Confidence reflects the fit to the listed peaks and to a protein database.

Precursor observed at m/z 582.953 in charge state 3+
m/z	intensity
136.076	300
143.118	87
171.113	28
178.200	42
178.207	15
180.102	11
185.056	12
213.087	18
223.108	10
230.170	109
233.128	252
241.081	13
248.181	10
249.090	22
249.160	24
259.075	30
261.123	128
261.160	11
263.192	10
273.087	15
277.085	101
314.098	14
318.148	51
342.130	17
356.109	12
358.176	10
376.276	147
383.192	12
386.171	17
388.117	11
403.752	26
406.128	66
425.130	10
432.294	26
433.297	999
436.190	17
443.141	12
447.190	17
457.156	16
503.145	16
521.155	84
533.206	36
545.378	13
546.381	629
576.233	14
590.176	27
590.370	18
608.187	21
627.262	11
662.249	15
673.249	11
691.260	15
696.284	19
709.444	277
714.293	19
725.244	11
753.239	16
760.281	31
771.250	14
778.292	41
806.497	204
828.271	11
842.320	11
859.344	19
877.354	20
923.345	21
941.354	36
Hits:
- GIM(+15.99)EEDSYPYIGK(+229.16) (0.99)
Modified residues: oxidation on M3 and a TMT 6/10/11-plex tag on K13; Cleavages seen: 11 of 12; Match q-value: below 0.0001; Protein match: Pro-cathepsin H (Ctsh, P49935); Protein positions: 196-208; Organism: Mus musculus; Observed mass: 1745.837 Da; Residues whose order the peaks leave open: G1-I2
Assignments: y(1) 376.276, y(2) 433.297, y(3) 546.381, y(4) 709.444, y(5) 806.497, y(5)++ 403.752, b(2) 171.113, b(3) 318.148, b(4) 447.190, b(5) 576.233, b(6) 691.260, b(7) 778.292, b(8) 941.354, b(4)-CH4SO 383.192, b(6)-CH4SO 627.262, b(6)-H2O 673.249, b(7)-CH4SO 714.293, b(7)-H2O 760.281, b(8)-CH4SO 877.354, b(8)-H2O 923.345, a(2) 143.118, internal YP-CO 233.128, internal M(+15.99)E-CO 249.090, internal M(+15.99)E-H2O 259.075, internal YP 261.123, internal M(+15.99)E 277.085, internal M(+15.99)EE-H2O 388.117, internal M(+15.99)EE 406.128, internal M(+15.99)EED 521.155, imm Y 136.076, tag ion 230.170

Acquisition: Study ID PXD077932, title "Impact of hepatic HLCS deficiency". Sample organism: Mus musculus. Conditions of this sample: run type: fraction series; material: liver; genotype: Hlcs floxed; time: 24 h fasted; tmt mix: eGFP-injected control and iCre-injected Hlcs liver knockout; fraction: 23. Digest: trypsin. Instrument: Orbitrap Fusion Lumos (fragmentation by HCD).